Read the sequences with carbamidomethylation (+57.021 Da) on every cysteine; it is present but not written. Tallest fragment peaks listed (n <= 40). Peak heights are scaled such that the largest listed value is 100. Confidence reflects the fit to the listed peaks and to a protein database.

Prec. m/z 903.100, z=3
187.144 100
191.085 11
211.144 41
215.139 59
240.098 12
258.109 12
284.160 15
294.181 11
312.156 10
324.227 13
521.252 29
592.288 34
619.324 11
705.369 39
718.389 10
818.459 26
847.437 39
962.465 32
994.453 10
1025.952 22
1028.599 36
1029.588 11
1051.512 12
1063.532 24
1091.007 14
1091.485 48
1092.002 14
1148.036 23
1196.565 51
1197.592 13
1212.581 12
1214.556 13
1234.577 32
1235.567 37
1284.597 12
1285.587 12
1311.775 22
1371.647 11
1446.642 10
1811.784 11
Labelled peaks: {"619.324": "y5", "718.389": "y6", "847.437": "y7", "962.465": "y8", "1235.567": "y11", "1811.784": "y15", "1091.485": "y18(2+)", "1148.036": "y19(2+)", "1196.565": "y20(2+)", "215.139": "b2", "1025.952": "y17-18(2+)", "187.144": "a2", "211.144": "internal PI", "240.098": "internal QE-18", "258.109": "internal QE", "324.227": "internal PII"}
Call: TLTPIIQEYFEHGDTN[+0.9840]EVAEMLR (90%)
Modified residues: deamidation on N16 | Formula: C119H183N29O41S | Intensity explained: 55% | Backbone bonds with an ion: 10 of 22 | From protein: Programmed cell death protein 4 (PDCD4, Q53EL6) | Location: 167-189 | Protein's organism: Homo sapiens | Measured neutral mass: 2706.278 Da

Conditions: The biological material was derived from Homo sapiens. Sample details: material: colon mucosa biopsy (sigmoid); clinical group: healthy control; method: nanoLC C18, Q Exactive Plus, positive DDA, label-free. Protein cleavage by trypsin. These are HCD spectra.